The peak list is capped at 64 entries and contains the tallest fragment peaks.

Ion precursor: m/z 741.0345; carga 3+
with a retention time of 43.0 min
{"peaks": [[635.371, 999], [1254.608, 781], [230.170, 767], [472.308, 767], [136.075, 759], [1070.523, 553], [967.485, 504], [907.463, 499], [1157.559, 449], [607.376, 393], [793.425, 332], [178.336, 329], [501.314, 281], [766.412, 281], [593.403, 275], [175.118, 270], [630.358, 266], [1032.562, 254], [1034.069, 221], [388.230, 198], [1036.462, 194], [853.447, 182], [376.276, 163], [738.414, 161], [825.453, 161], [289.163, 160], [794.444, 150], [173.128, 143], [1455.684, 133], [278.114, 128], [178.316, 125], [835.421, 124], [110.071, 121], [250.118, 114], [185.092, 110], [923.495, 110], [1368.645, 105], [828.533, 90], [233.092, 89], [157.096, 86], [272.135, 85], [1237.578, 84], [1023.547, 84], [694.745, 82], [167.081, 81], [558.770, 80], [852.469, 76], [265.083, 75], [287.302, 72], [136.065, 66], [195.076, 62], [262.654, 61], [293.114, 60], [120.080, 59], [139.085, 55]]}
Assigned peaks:
- b3, 635.371
- y10, 1254.608
- tag ion, 230.170
- b2, 472.308
- imm(Y), 136.075
- y8, 1070.523
- b6, 967.485
- y7, 907.463
- y9, 1157.559
- a3, 607.376
- y6, 793.425
- y4, 501.314
- b4, 766.412
- y1, 175.118
- y5, 630.358
- y3, 388.230
- b5, 853.447
- a4, 738.414
- a5, 825.453
- y2, 289.163
- y12, 1455.684
- int(NY), 278.114
- int(NY-CO), 250.118
- int(PS), 185.092
- y11, 1368.645
- int(PS-CO), 157.096
- y2-NH3, 272.135
- y10-NH3, 1237.578
- int(PS-H2O), 167.081
- int(YE), 293.114
Best hit: K(tmt)NYMSNPSYNYEIVNR
Confidence: 0.98
Mods: a TMT 6/10/11-plex tag on K1
Molecular formula: C95[13C]4H150N25[15N]O30S
Monoisotopic mass: 2220.0836 Da
Precursor mass error: -0.9 ppm
Bond coverage: 14 of 15
Protein's organism: Homo sapiens
Precursor neutral mass: 2220.082 Da

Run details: Organism: Homo sapiens. Recorded for this sample: material: cultured cells. Peptides were produced with trypsin as the protease. Mass spectrometer Orbitrap Fusion Lumos, fragmentation HCD.